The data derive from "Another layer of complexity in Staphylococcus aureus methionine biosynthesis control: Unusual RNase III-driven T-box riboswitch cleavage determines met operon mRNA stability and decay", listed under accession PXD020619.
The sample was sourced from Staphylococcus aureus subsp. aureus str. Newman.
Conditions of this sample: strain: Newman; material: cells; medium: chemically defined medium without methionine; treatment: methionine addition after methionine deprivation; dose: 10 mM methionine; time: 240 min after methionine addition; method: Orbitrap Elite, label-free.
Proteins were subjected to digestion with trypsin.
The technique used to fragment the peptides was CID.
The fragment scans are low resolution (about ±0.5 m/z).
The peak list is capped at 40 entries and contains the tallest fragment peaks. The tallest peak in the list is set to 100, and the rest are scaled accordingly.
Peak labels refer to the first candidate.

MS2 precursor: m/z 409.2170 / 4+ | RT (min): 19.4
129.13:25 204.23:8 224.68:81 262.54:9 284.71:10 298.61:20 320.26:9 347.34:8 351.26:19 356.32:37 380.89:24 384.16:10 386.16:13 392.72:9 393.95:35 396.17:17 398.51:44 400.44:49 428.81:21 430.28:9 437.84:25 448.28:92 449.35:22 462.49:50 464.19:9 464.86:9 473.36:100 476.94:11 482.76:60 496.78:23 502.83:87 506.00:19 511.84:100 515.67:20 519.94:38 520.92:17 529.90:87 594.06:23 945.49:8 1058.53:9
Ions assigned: 129.13 y1-H2O | 204.23 y2 | 224.68 y4++ | 298.61 b5++ | 351.26 y3 | 356.32 b6++ | 380.89 y7++ | 392.72 y10+++ | 428.81 b7-H2O++ or b11+++ | 430.28 y4-H2O | 437.84 b7++ | 448.28 y4 | 449.35 y4 iso1 | 462.49 y8++ | 464.19 b8-H2O++ | 473.36 b8++ | 482.76 y12+++ | 496.78 b13+++ | 511.84 y13+++ | 519.94 y9++ | 529.90 b9++ | 594.06 b10++ | 945.49 b8 | 1058.53 b9
Top hit: TSNRHDYALKPFGK - 0.99
Chemical formula: C73H112N22O21 | Calculated monoisotopic mass: 1632.8372 Da | Precursor error: +1.0 ppm | Explained intensity: 71% | Backbone bonds with an ion: 12 of 13 | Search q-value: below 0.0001 | Protein: Phosphopentomutase (deoB, A6QDC3) | Residues: 209-222 | Protein's organism: Staphylococcus aureus | Observed mass: 1632.839 Da